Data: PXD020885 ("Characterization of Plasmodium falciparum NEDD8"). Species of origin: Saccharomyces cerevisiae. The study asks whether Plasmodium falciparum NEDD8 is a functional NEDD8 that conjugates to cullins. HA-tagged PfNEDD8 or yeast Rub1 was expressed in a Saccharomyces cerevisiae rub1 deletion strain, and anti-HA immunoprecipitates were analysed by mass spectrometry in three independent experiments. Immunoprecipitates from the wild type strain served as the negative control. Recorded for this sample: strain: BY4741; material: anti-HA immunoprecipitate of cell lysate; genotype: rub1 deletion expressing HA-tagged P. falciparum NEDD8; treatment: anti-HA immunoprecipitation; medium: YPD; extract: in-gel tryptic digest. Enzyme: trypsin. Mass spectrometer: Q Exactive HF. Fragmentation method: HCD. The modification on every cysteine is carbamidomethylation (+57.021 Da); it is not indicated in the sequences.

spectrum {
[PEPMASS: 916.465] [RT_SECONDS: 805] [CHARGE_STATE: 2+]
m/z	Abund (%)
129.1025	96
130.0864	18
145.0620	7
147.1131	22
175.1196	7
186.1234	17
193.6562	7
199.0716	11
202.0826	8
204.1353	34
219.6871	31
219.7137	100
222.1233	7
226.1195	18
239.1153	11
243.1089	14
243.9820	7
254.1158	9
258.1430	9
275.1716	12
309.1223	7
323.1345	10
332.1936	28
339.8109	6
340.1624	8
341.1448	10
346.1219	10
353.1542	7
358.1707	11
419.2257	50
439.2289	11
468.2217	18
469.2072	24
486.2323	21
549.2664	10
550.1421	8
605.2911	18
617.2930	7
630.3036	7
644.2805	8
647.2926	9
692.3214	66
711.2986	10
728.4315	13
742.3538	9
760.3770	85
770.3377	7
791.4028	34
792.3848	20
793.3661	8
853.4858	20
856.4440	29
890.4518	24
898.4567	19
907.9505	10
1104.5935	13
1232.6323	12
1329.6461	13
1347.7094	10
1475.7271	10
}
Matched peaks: 147.11 y1 +K; 204.14 y2 +G; 275.17 y3 +A; 332.19 y4 +G; 419.23 y5 +S; 605.29 y7 +GE; 692.32 y8 +S; 890.45 y10 +VV; 1104.59 y12 +TI; 358.17 b3 +NDK; 486.23 b4 +Q; 129.10 y1-H2O; 130.09 y1-NH3; 186.12 y2-H2O; 258.14 y3-NH3; 340.16 b3-H2O; 341.14 b3-NH3; 468.22 b4-H2O; 469.21 b4-NH3; 742.35 b14-NH3^2; 202.08 a2; 907.95 prec-NH3^2; 145.06 internal-SG; 243.11 internal-QN
Call: NDKQNQTIVVSGESGAGK
Reliability: 0.99
Modifications: none; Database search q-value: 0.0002; Source protein: Myosin-2 (MYO2, P19524); Location: 153-170; Organism: Saccharomyces cerevisiae; Precursor neutral mass: 1830.915 Da; Stretches of unproven order: N1-K3, N5-Q6, T7-I8, G12-E13